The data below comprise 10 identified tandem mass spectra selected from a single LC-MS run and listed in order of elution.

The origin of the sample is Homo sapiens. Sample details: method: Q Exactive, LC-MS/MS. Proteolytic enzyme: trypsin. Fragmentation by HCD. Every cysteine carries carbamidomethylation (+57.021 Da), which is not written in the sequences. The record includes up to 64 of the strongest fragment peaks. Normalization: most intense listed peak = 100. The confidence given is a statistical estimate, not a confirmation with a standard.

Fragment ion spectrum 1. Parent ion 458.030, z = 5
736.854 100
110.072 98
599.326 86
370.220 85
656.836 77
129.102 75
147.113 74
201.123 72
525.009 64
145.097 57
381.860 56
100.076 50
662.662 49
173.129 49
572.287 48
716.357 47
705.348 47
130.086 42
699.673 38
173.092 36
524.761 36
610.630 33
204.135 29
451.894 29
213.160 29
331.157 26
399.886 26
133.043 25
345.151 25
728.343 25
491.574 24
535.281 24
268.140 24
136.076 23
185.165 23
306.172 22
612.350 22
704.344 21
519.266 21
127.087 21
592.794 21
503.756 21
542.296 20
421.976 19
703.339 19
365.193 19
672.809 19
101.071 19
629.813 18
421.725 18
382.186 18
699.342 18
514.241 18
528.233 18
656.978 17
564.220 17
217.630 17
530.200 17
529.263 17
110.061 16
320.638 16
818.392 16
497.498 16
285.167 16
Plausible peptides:
#1 ATQRPPYCDGTHRSERVQK [99%]
Calculated mass: 2285.1083 Da
Bond coverage: 9 of 18
Annotation: y1 = 147.113 | y10^2+ = 599.326 | y10^3+ = 399.886 | y11^2+ = 656.836 | y12^2+ = 736.854 | y12^3+ = 491.574 | y13^2+ = 818.392 | y15^3+ = 610.630 | y16^3+ = 662.662 | y17^3+ = 705.348 | b2 = 173.092 | b13^3+ = 514.241 | y1-H2O = 129.102 | y1-NH3 = 130.086 | y12-NH3^2+ = 728.343 | a2 = 145.097 | precursor^4+ = 572.287 | imm. Q = 101.071 | imm. H = 110.072 | imm. C(cam) = 133.043 | imm. Y = 136.076

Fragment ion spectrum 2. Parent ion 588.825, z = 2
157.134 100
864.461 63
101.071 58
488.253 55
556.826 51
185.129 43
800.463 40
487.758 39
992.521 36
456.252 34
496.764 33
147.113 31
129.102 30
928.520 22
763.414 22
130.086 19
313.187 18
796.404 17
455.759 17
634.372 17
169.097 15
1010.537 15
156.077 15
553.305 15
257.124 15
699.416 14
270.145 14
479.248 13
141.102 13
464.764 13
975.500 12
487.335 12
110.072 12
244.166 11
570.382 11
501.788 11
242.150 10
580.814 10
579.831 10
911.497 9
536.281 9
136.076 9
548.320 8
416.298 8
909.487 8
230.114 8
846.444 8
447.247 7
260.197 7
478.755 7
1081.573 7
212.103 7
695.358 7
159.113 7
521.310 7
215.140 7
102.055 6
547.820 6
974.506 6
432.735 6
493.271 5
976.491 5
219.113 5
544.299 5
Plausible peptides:
#1 ALQTEM(+15.99)ARIK [99%]
Calculated mass: 1175.6332 Da
Bond coverage: 9 of 9
Annotation: y1 = 147.113 | y2 = 260.197 | y3 = 416.298 | y4 = 487.335 | y5 = 634.372 | y6 = 763.414 | y7 = 864.461 | y7^2+ = 432.735 | y8 = 992.521 | y8^2+ = 496.764 | y9^2+ = 553.305 | b2 = 185.129 | b3 = 313.187 | y1-H2O = 129.102 | y1-NH3 = 130.086 | y6-CH4SO = 699.416 | y7-CH4SO = 800.463 | y7-H2O = 846.444 | y8-CH4SO = 928.520 | y8-H2O = 974.506 | y8-NH3 = 975.500 | y8-CH4SO^2+ = 464.764 | y8-H2O^2+ = 487.758 | y8-NH3^2+ = 488.253 | y9-CH4SO^2+ = 521.310 | y9-H2O^2+ = 544.299 | a2 = 157.134 | precursor-CH4SO^2+ = 556.826 | int. QT-H2O = 212.103 | int. QT = 230.114 | int. LQ = 242.150 | imm. Q = 101.071 | imm. E = 102.055

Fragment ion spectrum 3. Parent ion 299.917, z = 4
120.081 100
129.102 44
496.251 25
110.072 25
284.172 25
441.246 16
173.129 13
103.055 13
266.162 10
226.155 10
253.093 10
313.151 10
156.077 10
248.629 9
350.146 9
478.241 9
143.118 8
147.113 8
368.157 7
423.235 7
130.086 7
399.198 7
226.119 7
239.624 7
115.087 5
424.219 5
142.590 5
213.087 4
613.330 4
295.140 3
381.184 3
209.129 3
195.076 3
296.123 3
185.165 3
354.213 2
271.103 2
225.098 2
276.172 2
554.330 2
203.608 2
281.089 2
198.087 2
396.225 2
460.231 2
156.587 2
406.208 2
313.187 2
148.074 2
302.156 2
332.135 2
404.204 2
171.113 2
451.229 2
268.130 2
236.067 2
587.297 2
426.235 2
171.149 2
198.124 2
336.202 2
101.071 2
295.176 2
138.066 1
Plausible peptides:
#1 FKPQSLPDHK [99%]
Calculated mass: 1195.6350 Da
Bond coverage: 5 of 9
Annotation: y1 = 147.113 | y2 = 284.172 | y2^2+ = 142.590 | y3 = 399.198 | y4 = 496.251 | y4^2+ = 248.629 | b2 = 276.172 | y1-H2O = 129.102 | y1-NH3 = 130.086 | y2-H2O = 266.162 | y3-H2O = 381.184 | y4-H2O = 478.241 | y4-H2O^2+ = 239.624 | y7-NH3^2+ = 404.204 | int. PQ-CO = 198.124 | int. PD = 213.087 | int. DH-CO = 225.098 | int. PQ = 226.119 | int. KP = 226.155 | int. DH = 253.093 | int. PQS-H2O = 295.140 | int. PQS = 313.151 | int. PDH = 350.146 | int. KPQ = 354.213 | int. PQSL = 426.235 | int. KPQS = 441.246 | imm. Q = 101.071 | imm. H = 110.072 | imm. F = 120.081

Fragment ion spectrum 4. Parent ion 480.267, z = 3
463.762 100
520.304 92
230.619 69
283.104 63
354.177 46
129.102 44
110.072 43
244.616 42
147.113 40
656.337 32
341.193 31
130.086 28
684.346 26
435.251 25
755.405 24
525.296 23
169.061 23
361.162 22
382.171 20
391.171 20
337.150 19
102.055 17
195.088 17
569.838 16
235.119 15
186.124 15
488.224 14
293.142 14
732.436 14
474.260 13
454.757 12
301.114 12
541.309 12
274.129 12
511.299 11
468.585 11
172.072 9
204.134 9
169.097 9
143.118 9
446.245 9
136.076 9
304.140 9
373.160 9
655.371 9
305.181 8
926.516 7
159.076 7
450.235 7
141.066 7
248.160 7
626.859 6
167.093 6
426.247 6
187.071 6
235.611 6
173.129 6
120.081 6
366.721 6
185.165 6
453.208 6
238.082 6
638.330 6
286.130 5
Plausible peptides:
#1 EGNVLGHSRIAGTK [90%]
Calculated mass: 1437.7688 Da
Bond coverage: 10 of 13
Annotation: y1 = 147.113 | y2 = 248.160 | y3 = 305.181 | y7 = 732.436 | y7^2+ = 366.721 | y8^2+ = 435.251 | y9 = 926.516 | y9^2+ = 463.762 | y10^2+ = 520.304 | y11^2+ = 569.838 | y12^2+ = 626.859 | y13^2+ = 655.371 | b2 = 187.071 | b3 = 301.114 | b7^2+ = 354.177 | y1-H2O = 129.102 | y1-NH3 = 130.086 | y8-H2O^2+ = 426.247 | y9-H2O^2+ = 454.757 | y10-H2O^2+ = 511.299 | b2-H2O = 169.061 | b3-H2O = 283.104 | b4-H2O = 382.171 | b13-NH3^2+ = 638.330 | a1 = 102.055 | a2 = 159.076 | precursor-H2O^3+ = 474.260 | int. GH-CO = 167.093 | int. GN = 172.072 | int. GH = 195.088 | imm. H = 110.072

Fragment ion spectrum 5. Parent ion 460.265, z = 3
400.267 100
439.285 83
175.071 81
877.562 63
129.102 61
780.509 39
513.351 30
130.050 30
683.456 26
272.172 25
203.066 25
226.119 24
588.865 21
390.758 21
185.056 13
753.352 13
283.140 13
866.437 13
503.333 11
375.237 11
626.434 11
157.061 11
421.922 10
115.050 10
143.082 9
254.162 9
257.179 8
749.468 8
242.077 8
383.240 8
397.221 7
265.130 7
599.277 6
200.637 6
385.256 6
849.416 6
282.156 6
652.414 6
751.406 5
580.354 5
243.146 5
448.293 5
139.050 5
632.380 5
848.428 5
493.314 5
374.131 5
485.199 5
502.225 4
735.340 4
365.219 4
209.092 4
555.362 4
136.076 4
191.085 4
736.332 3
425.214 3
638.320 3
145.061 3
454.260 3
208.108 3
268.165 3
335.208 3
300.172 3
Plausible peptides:
#1 DSGNKPPGLLPRK [99%]
Calculated mass: 1377.7728 Da
Bond coverage: 9 of 12
Annotation: y3 = 400.267 | y3^2+ = 200.637 | y4 = 513.351 | y4^2+ = 257.179 | y5 = 626.434 | y6 = 683.456 | y7 = 780.509 | y7^2+ = 390.758 | y8 = 877.562 | y8^2+ = 439.285 | y9^2+ = 503.333 | y11^2+ = 588.865 | y12^2+ = 632.380 | y12^3+ = 421.922 | b2 = 203.066 | b4 = 374.131 | b5 = 502.225 | b6 = 599.277 | b8 = 753.352 | b9 = 866.437 | y1-H2O = 129.102 | y3-NH3 = 383.240 | y11-NH3^2+ = 580.354 | b2-H2O = 185.056 | b3-H2O = 242.077 | b5-NH3 = 485.199 | b8-H2O = 735.340 | b8-NH3 = 736.332 | b9-H2O = 848.428 | b9-NH3 = 849.416 | b9-NH3^2+ = 425.214 | a2 = 175.071 | precursor-H2O^3+ = 454.260 | int. SG = 145.061 | int. NK = 243.146 | int. PR = 254.162 | int. PGL = 268.165 | int. PPGL = 365.219 | int. GNKP = 397.221

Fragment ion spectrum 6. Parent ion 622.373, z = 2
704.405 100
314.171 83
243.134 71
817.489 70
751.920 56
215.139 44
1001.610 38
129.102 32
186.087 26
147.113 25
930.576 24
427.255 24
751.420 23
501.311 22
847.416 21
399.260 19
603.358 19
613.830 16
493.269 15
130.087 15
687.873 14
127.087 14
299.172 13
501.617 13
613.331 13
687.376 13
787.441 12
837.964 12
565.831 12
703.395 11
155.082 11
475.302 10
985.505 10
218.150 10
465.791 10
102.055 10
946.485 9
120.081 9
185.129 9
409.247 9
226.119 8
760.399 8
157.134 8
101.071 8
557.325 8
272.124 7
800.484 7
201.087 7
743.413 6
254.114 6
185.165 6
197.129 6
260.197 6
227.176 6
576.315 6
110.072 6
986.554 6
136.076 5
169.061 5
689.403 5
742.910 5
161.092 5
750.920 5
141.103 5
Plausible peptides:
#1 LEALITQTRAK [99%]
Calculated mass: 1242.7296 Da
Bond coverage: 9 of 10
Annotation: y1 = 147.113 | y2 = 218.150 | y4 = 475.302 | y5 = 603.358 | y6 = 704.405 | y7 = 817.489 | y7^2+ = 409.247 | y8 = 930.576 | y8^2+ = 465.791 | y9 = 1001.610 | y9^2+ = 501.311 | y10^2+ = 565.831 | b2 = 243.134 | b3 = 314.171 | b4 = 427.255 | y1-H2O = 129.102 | y1-NH3 = 130.087 | y6-NH3 = 687.376 | a2 = 215.139 | a4 = 399.260 | int. AL-CO = 157.134 | int. AL = 185.129 | int. EA = 201.087 | int. LI = 227.176 | imm. Q = 101.071 | imm. E = 102.055

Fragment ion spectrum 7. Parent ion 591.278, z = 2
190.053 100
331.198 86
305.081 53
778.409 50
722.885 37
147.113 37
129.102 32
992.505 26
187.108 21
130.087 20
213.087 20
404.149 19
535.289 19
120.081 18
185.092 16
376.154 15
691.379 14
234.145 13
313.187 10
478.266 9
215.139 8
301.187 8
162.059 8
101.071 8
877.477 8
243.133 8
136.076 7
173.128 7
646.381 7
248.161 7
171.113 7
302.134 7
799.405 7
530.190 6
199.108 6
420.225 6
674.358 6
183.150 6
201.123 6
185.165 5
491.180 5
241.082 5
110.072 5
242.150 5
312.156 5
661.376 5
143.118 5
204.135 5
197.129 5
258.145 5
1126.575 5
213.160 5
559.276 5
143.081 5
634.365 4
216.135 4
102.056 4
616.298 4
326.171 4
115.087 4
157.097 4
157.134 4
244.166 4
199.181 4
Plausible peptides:
#1 (+42.01)-M(+15.99)DVSGVGFPSK [99%]
Calculated mass: 1180.5434 Da
Bond coverage: 9 of 10
Annotation: y1 = 147.113 | y2 = 234.145 | y3 = 331.198 | y4 = 478.266 | y5 = 535.289 | y7 = 691.379 | y8 = 778.409 | y9 = 877.477 | y10 = 992.505 | b1 = 190.053 | b2 = 305.081 | b3 = 404.149 | b4 = 491.180 | y1-H2O = 129.102 | y1-NH3 = 130.087 | y2-H2O = 216.135 | y3-H2O = 313.187 | b2-CH4SO = 241.082 | b5-H2O = 530.190 | a1 = 162.059 | a3 = 376.154 | precursor-CH4SO^2+ = 559.276 | int. GV = 157.097 | int. PS = 185.092 | int. VS = 187.108 | int. DVS = 302.134 | imm. F = 120.081

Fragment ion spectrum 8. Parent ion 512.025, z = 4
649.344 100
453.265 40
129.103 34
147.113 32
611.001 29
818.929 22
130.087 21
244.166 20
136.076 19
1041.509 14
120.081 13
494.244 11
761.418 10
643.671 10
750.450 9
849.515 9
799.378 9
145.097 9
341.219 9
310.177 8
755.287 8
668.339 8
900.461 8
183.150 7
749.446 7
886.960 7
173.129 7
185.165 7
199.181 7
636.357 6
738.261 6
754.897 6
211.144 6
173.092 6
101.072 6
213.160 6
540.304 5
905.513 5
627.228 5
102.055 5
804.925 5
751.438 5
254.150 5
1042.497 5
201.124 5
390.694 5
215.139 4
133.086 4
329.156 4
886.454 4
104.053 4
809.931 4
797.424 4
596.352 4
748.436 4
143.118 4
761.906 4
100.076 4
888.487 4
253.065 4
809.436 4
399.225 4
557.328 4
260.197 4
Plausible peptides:
#1 VN(+0.98)GRPLEMIEPRTLQYK [90%]
Calculated mass: 2044.0775 Da
Bond coverage: 6 of 16
Annotation: y1 = 147.113 | y2 = 310.177 | y7 = 905.513 | y7^2+ = 453.265 | y13^2+ = 809.436 | y15^3+ = 611.001 | y16^3+ = 649.344 | y1-H2O = 129.103 | y1-NH3 = 130.087 | y7-NH3 = 888.487 | int. PL-CO = 183.150 | int. PL = 211.144 | int. TL = 215.139 | int. N(+0.98)GR = 329.156 | int. PRTLQ = 596.352 | imm. Q = 101.072 | imm. E = 102.055 | imm. M = 104.053 | imm. Y = 136.076 | y13^2+ iso1 = 809.931

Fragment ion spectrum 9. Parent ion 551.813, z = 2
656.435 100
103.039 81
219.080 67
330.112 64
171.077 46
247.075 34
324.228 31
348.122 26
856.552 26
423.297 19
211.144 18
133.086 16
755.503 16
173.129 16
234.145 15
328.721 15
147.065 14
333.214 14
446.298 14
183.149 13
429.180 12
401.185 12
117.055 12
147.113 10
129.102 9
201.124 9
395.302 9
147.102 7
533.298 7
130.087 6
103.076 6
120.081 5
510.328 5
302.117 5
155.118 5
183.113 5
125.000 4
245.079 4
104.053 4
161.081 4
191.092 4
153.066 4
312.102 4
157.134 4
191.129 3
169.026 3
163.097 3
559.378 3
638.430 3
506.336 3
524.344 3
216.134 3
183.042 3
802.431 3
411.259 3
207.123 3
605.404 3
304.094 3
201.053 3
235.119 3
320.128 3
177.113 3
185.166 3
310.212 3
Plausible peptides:
#1 DMTVPILVSK [99%]
Calculated mass: 1101.6104 Da
Bond coverage: 8 of 9
Annotation: y1 = 147.113 | y2 = 234.145 | y3 = 333.214 | y4 = 446.298 | y5 = 559.378 | y6 = 656.435 | y6^2+ = 328.721 | y7 = 755.503 | y8 = 856.552 | b2 = 247.075 | b3 = 348.122 | y1-H2O = 129.102 | y1-NH3 = 130.087 | y2-H2O = 216.134 | y6-H2O = 638.430 | b3-H2O = 330.112 | b4-H2O = 429.180 | a2 = 219.080 | a3 = 320.128 | int. TV-CO = 173.129 | int. TV-H2O = 183.113 | int. PI-CO = 183.149 | int. TV = 201.124 | int. PI = 211.144 | int. VPI = 310.212 | int. PIL = 324.228 | int. TVPI = 411.259 | int. VPIL = 423.297 | int. PILVS = 510.328 | imm. M = 104.053

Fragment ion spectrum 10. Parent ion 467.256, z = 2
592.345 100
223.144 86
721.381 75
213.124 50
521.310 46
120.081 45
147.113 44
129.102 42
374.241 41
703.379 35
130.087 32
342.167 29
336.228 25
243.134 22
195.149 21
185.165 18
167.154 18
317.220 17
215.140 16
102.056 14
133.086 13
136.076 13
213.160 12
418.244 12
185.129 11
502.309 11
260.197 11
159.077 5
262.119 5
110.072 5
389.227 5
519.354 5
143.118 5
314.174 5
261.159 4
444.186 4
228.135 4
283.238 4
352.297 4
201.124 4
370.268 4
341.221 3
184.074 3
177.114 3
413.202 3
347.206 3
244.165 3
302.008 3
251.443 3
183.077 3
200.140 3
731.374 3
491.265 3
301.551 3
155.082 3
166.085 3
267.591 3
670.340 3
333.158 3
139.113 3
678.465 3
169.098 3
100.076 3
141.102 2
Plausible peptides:
#1 (+42.01)-GLEAFGGLK [99%]
Calculated mass: 932.4967 Da
Bond coverage: 7 of 8
Annotation: y1 = 147.113 | y2 = 260.197 | y3 = 317.220 | y4 = 374.241 | y5 = 521.310 | y5^2+ = 261.159 | y6 = 592.345 | y7 = 721.381 | b2 = 213.124 | b3 = 342.167 | b4 = 413.202 | y1-H2O = 129.102 | y1-NH3 = 130.087 | y7-H2O = 703.379 | a2 = 185.129 | a3 = 314.174 | int. LE-CO = 215.140 | int. GGL = 228.135 | int. LE = 243.134 | int. FGG = 262.119 | int. AFGG = 333.158 | imm. E = 102.056 | imm. F = 120.081